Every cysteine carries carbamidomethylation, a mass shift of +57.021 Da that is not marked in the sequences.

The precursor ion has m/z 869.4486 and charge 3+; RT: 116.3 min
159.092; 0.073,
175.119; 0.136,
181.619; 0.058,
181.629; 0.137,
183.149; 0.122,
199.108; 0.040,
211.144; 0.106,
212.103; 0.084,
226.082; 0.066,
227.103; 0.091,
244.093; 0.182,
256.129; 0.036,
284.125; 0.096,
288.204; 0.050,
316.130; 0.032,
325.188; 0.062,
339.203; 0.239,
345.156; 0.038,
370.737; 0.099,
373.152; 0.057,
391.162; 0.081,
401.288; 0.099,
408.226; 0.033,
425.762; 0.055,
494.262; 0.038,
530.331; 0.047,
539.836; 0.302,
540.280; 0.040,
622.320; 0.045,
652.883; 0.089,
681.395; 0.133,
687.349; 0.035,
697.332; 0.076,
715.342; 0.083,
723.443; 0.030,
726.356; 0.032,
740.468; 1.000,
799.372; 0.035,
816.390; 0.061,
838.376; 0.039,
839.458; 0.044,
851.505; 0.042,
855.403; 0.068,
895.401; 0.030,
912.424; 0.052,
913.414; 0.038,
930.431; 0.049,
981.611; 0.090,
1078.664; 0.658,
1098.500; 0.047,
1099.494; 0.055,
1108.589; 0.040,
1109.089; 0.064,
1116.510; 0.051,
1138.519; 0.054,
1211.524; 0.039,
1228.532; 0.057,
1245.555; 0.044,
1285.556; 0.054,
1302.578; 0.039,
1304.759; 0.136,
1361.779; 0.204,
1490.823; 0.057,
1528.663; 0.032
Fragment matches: y1 +R at 175.119, y2 +L at 288.204, y3 +L at 401.288, y4 +E at 530.331, y6 +PL at 740.468, y6++ at 370.737, y8 +LQ at 981.611, y9 +P at 1078.664, y9++ at 539.836, y11 +PE at 1304.759, y11++ at 652.883, y12 +G at 1361.779, y12++ at 681.395, y13 +E at 1490.823, y19++ at 1108.589, b2 +EN at 244.093, b3 +F at 391.162, b6 +PNL at 715.342, b7 +T at 816.390, b8 +N at 930.431, b9 +W at 1116.510, b10 +E at 1245.555, b11 +G at 1302.578, b13 +PE at 1528.663, y6-NH3 at 723.443, y7-NH3 at 851.505, y7-H2O++ at 425.762, b2-H2O at 226.082, b3-H2O at 373.152, b6-H2O at 697.332, b8-H2O at 912.424, b8-NH3 at 913.414, b9-H2O at 1098.500, b9-NH3 at 1099.494, b10-NH3 at 1228.532, b11-NH3 at 1285.556, a6 at 687.349, internal-PL-CO at 183.149, internal-PE-CO at 199.108, internal-PL at 211.144, internal-PN at 212.103, internal-PE at 227.103, internal-EGP at 284.125, internal-WE at 316.130, internal-PNL at 325.188, internal-PLQ at 339.203, internal-PNLTN at 540.280, internal-PNLTNW at 726.356, imm(W) at 159.092, y19++ iso1 at 1109.089
Sequences that fit:
* ENFPNLTNWEGPEPLQPLELLR, firm, 99%
Chemical formula: C119H180N30O36
Explained intensity: 89%
Bond coverage: 15 of 21
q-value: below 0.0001
Precursor neutral mass: 2605.324 Da

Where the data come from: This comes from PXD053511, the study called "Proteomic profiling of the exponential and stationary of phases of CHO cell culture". This sample is of Cricetulus griseus origin. Experimental condition: strain: CHO-K1GS (non-antibody producing); material: cell pellet; medium: CD FortiCHO with 4 mM L-glutamine; treatment: cycloheximide before harvest; dose: 100 µg/ml for 5 min; time: 96 h (exponential phase). The digesting enzyme was trypsin. MS/MS on Orbitrap Eclipse, fragmentation by HCD.